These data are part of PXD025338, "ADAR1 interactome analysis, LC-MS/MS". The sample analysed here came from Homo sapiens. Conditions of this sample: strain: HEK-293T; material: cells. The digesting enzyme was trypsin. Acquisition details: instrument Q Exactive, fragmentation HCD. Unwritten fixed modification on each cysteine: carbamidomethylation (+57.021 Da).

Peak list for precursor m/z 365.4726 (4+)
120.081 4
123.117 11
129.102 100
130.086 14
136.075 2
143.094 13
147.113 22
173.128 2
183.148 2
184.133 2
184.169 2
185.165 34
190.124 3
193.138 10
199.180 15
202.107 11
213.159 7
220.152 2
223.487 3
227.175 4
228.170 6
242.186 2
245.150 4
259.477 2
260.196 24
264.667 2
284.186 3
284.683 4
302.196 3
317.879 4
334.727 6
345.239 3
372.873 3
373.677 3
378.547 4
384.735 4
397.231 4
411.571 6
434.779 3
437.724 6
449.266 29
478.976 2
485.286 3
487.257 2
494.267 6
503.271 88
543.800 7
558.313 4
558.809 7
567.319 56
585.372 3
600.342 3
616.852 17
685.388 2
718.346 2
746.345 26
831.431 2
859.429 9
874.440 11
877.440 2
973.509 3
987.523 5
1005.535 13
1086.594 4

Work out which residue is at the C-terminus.
Lysine (K)

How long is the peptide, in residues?
12 residues long.

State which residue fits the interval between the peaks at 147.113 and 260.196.
Observed 113.083, residue mass 113.084, matched to leucine or isoleucine (L/I).

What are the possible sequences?
* ILVKPDRTFEIK (confidence 0.99)

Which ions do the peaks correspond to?
m/z 147.113: y1
m/z 260.196: y2
m/z 397.231: y6(2+)
m/z 1005.535: y8
m/z 503.271: y8(2+)
m/z 567.319: y9(2+)
m/z 378.547: y9(3+)
m/z 616.852: y10(2+)
m/z 411.571: y10(3+)
m/z 449.266: y11(3+)
m/z 227.175: b2
m/z 600.342: b10(2+)
m/z 129.102: y1-H2O
m/z 130.086: y1-NH3
m/z 242.186: y2-H2O
m/z 987.523: y8-H2O
m/z 494.267: y8-H2O(2+)
m/z 558.313: y9-H2O(2+)
m/z 558.809: y9-NH3(2+)
m/z 199.180: a2
m/z 185.165: LV-CO internal
m/z 213.159: LV internal
m/z 228.170: VK internal
m/z 746.345: PDRTFE internal
m/z 120.081: imm. F

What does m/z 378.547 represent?
Identity of m/z 378.547: y9(3+) - the last 9 residues (KPDRTFEIK), charge 3+.